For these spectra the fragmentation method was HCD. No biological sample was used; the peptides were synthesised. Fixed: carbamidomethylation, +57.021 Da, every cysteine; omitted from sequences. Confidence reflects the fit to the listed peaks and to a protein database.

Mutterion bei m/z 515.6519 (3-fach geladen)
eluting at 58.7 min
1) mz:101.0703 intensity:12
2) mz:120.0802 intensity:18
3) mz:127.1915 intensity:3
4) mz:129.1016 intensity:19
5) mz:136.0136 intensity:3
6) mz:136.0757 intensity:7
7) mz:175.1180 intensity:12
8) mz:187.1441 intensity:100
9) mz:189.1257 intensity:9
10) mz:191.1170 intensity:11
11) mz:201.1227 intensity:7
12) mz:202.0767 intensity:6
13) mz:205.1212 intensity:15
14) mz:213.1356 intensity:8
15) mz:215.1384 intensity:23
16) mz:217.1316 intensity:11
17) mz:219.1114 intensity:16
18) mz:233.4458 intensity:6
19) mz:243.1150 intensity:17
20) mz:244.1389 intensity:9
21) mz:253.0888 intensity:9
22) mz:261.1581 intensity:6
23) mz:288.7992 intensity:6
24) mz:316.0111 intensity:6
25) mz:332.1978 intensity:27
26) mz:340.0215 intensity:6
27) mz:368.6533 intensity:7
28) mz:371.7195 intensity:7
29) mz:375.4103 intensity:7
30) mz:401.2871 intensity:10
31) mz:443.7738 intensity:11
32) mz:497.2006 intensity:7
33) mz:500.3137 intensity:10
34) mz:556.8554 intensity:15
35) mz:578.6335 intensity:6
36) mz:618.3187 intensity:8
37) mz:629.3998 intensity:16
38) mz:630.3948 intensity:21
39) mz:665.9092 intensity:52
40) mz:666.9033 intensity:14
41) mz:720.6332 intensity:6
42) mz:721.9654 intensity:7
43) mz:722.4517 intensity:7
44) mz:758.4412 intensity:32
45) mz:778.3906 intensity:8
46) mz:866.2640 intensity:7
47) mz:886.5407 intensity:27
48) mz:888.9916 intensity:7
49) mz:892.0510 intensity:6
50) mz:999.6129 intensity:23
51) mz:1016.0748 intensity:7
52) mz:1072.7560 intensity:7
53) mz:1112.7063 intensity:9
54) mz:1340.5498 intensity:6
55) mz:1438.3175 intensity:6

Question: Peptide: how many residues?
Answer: Residue count: 13.

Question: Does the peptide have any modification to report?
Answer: No modification to report.

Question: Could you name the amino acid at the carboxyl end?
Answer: Arginine, written R.

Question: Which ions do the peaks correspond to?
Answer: y1 175.1180, y3 401.2871, y5 629.3998, y6 758.4412, y7 886.5407, y7^2 443.7738, y8 999.6129, y8^2 500.3137, y9 1112.7063, y9^2 556.8554, y10^2 630.3948, y11^2 665.9092, y12^2 722.4517, b2 215.1384, a2 187.1441, internal AF-CO 191.1170, internal AF 219.1114, internal FL 261.1581, internal IAF 332.1978, immonium F 120.0802

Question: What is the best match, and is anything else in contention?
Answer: TIAFLLKELDILR
How sure: 99%
Could also be: nothing close

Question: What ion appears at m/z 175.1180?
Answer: m/z 175.1180 corresponds to y1, i.e. the last residue (R), charge 1+.